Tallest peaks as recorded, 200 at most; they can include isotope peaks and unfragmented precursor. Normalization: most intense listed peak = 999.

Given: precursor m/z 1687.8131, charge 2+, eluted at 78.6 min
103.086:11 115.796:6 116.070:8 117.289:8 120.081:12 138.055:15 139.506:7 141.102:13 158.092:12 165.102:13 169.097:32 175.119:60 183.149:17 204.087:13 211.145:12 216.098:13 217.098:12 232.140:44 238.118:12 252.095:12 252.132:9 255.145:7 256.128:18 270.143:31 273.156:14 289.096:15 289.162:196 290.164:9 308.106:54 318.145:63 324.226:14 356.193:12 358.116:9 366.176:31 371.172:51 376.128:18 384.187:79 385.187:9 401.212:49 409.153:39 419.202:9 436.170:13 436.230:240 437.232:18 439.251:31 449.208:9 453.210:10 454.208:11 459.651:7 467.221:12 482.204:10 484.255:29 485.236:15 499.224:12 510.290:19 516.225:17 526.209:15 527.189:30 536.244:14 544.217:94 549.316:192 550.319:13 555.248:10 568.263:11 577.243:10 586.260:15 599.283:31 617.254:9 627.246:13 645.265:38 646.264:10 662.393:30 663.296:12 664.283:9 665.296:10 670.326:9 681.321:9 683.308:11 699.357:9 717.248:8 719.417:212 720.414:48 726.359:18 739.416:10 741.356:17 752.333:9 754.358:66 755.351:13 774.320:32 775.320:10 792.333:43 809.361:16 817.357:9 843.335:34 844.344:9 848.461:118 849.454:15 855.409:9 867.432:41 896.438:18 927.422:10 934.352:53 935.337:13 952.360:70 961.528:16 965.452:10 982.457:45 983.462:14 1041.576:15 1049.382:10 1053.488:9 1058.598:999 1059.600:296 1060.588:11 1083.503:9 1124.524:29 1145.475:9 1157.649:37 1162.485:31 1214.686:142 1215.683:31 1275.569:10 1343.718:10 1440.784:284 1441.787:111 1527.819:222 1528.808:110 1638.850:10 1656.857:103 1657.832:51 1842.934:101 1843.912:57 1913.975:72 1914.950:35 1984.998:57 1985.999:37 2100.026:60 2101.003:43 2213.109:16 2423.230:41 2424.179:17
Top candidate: FC[Carbamidomethyl]TPASQC[Carbamidomethyl]PIIDAAWESPEGVPIEGIIFGGR (confident)
PTMs: carbamidomethylation on C2 and carbamidomethylation on C8 | Elemental formula: C151H228N38O46S2 | Calculated mass: 3373.6111 Da | Mass error: +0.2 ppm | Backbone bonds with an ion: 25 of 30 | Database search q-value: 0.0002 | Protein: Phosphoenolpyruvate carboxykinase, cytosolic [GTP] (PCK1, P35558)
Marked peaks: 120.081 is Imm-F, 141.102 is PA-CO internal, 158.092 is y1-NH3, 169.097 is PA internal, 175.119 is y1, 183.149 is PI-CO internal, 211.145 is PI internal, 216.098 is SQ internal, 232.140 is y2, 238.118 is PAS-H2O internal, 252.132 is TPA-H2O internal, 256.128 is PAS internal, 270.143 is TPA internal, 289.096 is QC[Carbamidomethyl] internal, 289.162 is y3, 290.164 is y3 M+1, 308.106 is b2, 324.226 is PII internal, 358.116 is SQC[Carbamidomethyl]-H2O internal, 371.172 is C[Carbamidomethyl]PI internal, 376.128 is SQC[Carbamidomethyl] internal, 384.187 is PASQ internal, 385.187 is PASQ internal M+1, 409.153 is b3, 419.202 is y4-NH3, 436.230 is y4, 437.232 is y4 M+1, 439.251 is PIID internal, 484.255 is C[Carbamidomethyl]PII internal, 510.290 is PIIDA internal, 544.217 is PASQC[Carbamidomethyl] internal, 549.316 is y5, 550.319 is y5 M+1, 577.243 is b5, 662.393 is y6, 664.283 is b6, 719.417 is y7, 774.320 is b7-H2O, 775.320 is b7-H2O M+1, 792.333 is b7, 848.461 is y8, 934.352 is b8-H2O, 935.337 is b8-NH3, 952.360 is b8, 1041.576 is y10-NH3, 1058.598 is y10, 1059.600 is y10 M+1, 1145.475 is b10-NH3, 1214.686 is y12, 1215.683 is y12 M+1, 1275.569 is b11, 1343.718 is y13, 1440.784 is y14, 1441.787 is y14 M+1, 1527.819 is y15, 1638.850 is y16-H2O, 1656.857 is y16, 1842.934 is y17, 1913.975 is y18, 1984.998 is y19, 1985.999 is y19 M+1, 2100.026 is y20, 2213.109 is y21, 2423.230 is y23

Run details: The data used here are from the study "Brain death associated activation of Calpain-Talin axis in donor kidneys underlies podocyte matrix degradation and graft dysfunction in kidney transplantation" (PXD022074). Taxon: Homo sapiens. The protease used was trypsin. The mass spectrometer was Q Exactive HF.